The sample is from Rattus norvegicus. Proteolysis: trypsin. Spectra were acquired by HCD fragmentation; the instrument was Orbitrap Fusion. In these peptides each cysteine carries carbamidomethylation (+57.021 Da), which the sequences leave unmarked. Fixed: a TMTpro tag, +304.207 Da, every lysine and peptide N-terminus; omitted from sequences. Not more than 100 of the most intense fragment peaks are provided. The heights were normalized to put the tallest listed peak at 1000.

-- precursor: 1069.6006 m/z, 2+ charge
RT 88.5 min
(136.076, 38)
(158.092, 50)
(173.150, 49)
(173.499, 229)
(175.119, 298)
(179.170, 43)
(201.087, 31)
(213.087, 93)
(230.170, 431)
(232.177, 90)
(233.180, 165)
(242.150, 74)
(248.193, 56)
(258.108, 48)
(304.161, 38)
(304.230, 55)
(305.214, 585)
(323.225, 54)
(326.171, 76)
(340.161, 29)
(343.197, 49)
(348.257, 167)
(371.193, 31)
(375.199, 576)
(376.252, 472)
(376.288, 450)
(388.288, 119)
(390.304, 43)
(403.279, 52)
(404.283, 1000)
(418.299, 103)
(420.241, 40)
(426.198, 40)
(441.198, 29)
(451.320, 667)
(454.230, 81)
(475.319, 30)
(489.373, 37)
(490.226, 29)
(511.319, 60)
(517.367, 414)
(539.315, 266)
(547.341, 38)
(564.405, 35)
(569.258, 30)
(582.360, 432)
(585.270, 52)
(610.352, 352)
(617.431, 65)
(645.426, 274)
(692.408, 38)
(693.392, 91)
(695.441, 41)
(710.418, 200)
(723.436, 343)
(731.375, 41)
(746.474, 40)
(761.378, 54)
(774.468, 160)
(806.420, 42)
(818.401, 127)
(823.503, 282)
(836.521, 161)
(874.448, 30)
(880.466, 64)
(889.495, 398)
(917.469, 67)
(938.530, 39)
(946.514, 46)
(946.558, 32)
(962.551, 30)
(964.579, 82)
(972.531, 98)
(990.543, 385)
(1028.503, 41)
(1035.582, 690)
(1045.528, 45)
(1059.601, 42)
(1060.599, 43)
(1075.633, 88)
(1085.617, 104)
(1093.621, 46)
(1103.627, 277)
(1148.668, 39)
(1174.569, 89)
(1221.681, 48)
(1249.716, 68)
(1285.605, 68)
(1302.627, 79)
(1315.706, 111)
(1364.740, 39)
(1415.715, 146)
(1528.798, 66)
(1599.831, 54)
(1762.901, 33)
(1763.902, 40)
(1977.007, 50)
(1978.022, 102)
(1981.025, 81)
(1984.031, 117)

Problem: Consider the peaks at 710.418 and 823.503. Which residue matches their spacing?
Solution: Peak-to-peak difference 113.085; matches leucine or isoleucine (L/I), residue mass 113.084.

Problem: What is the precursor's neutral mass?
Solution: 2137.187 Da, where the mass equals 2 times (m/z − 1.00728).

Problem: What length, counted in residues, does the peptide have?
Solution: 13 amino acid residues.

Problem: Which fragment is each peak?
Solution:
451.320	y1 +K
582.360	y2 +M
710.418	y3 +Q
823.503	y4 +L
938.530	y5 +D
1035.582	y6 +P
1148.668	y7 +L
1249.716	y8 +T
1364.740	y9 +D
404.283	b1 +V
517.367	b2 +L
645.426	b3 +Q
774.468	b4 +E
889.495	b5 +D
990.543	b6 +T
1103.627	b7 +L
1315.706	b9 +PD
692.408	y3-H2O
693.392	y3-NH3
972.531	b6-H2O
1085.617	b7-H2O
376.288	a1
489.373	a2
617.431	a3
746.474	a4
962.551	a6
1075.633	a7
1060.599	prec-H2O^2+
213.087	internal PD
242.150	internal LQ
258.108	internal QE
326.171	internal LPD
371.193	internal LQE
454.230	internal PDLQ
585.270	internal PDLQM
305.214	intact tag

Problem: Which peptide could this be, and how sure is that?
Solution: VLQEDTLPDLQMK
Posterior probability: 99%